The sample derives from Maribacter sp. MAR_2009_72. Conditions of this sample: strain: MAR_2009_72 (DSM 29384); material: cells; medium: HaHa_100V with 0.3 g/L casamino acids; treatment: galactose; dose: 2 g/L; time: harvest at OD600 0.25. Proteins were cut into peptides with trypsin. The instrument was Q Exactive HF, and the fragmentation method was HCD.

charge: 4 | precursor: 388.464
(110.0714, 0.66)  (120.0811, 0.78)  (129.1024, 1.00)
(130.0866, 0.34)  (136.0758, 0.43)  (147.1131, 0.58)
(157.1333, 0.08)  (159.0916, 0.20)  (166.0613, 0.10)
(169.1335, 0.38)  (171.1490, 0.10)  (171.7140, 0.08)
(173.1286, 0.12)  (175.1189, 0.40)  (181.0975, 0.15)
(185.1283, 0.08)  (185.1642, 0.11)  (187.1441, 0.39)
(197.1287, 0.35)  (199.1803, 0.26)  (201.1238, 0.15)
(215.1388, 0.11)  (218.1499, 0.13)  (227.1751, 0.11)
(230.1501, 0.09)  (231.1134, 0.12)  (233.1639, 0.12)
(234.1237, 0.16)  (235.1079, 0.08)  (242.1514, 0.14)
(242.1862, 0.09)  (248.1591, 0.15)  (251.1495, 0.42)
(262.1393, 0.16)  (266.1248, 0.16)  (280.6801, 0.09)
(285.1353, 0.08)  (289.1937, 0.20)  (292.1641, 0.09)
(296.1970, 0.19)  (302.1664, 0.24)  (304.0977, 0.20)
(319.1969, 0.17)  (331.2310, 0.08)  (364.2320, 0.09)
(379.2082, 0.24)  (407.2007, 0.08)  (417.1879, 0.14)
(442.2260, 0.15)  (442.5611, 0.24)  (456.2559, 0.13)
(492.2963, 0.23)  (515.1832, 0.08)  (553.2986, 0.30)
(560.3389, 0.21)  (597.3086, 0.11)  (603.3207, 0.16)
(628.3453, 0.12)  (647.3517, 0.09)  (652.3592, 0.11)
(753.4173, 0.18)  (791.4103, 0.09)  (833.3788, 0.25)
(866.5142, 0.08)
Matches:
  LLHQLIDDFHATK | 0.99
PTMs: none
Theoretical neutral mass: 1549.8253 Da
Bond coverage: 9 of 12
Measured neutral mass: 1549.827 Da
Annotation:
147.11	y1
248.16	y2
319.20	y3
456.26	y4
603.32	y5
302.17	y5++
833.38	y7
417.19	y7++
442.23	y11+++
227.18	b2
364.23	b3
492.30	b4
129.10	y1-H2O
130.09	y1-NH3
230.15	y2-H2O
199.18	a2
379.21	LHQ internal
110.07	imm(H)
120.08	imm(F)